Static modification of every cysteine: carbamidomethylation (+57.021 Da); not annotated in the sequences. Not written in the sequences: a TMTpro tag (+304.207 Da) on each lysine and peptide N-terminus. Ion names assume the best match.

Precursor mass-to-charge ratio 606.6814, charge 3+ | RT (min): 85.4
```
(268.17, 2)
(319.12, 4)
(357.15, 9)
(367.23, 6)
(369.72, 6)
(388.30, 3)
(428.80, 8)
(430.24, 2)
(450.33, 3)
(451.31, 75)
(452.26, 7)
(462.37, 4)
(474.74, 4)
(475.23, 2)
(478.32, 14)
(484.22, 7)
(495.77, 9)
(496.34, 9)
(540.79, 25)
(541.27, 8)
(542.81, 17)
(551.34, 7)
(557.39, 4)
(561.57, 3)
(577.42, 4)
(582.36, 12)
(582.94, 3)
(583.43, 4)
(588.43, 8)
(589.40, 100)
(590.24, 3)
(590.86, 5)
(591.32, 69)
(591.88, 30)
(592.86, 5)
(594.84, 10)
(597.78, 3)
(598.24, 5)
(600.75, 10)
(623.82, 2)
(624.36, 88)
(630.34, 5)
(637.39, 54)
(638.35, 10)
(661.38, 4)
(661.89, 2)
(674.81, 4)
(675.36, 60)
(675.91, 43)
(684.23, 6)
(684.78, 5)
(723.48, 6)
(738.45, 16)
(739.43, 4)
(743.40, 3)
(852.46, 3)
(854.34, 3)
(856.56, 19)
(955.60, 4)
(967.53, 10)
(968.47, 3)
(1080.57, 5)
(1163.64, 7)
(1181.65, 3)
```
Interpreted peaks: 624.36 [b3], 451.31 [y1], 591.32 [b8++], 637.39 [y2], 675.91 [y9++], 540.79 [b7++], 738.45 [y3], 582.36 [b8-H2O++], 638.35 [y2 isotope], 967.53 [b6], 600.75 [precursor-H2O+++], 1163.64 [b8-H2O], 452.26 [y1 isotope], 369.72 [y3++], 723.48 [b4], 1080.57 [b7], 739.43 [y3 isotope], 968.47 [b6 isotope], 852.46 [b5], 597.78 [y7++], 1181.65 [b8]
Likeliest peptide: YVGVEDLTWK, probability 99%
Monoisotopic mass: 1817.0220 Da | Precursor mass error: +0.2 ppm | Species: Streptomyces formicae | Measured neutral mass: 1817.022 Da | Stretches of unproven order: V2-G3

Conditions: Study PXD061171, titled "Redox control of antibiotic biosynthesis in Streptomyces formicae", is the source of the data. Sample from Streptomyces formicae. The sample: material: whole-cell biomass; medium: SFM agar; time: 5 days growth. Peptides were generated by digestion with trypsin. Note that the data were acquired on Orbitrap Eclipse with CID fragmentation. Low-resolution MS/MS; allow 0.5 m/z on fragment masses.